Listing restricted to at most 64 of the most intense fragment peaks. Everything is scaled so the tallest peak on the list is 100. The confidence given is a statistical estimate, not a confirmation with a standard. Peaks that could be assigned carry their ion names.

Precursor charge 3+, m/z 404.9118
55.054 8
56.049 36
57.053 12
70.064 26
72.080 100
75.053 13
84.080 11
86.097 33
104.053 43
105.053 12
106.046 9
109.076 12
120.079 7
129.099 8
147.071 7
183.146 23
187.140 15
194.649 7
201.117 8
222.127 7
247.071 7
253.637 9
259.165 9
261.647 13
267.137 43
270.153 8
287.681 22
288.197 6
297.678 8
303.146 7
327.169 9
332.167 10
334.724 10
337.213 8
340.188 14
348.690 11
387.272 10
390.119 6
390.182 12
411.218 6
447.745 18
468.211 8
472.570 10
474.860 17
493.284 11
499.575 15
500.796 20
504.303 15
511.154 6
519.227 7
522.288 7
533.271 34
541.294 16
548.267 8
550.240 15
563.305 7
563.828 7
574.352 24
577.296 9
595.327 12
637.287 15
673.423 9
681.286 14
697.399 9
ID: no reliable match

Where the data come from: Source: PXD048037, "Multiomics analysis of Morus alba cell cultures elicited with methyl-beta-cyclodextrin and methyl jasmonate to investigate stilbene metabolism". Species sampled: Morus alba. Conditions of this sample: material: suspension culture cells; extract: total protein, phenol extraction, tryptic digest. Digestion of the proteins employed trypsin. Fragmentation was carried out by CID, with 6550 iFunnel Q-TOF LC/MS as the instrument.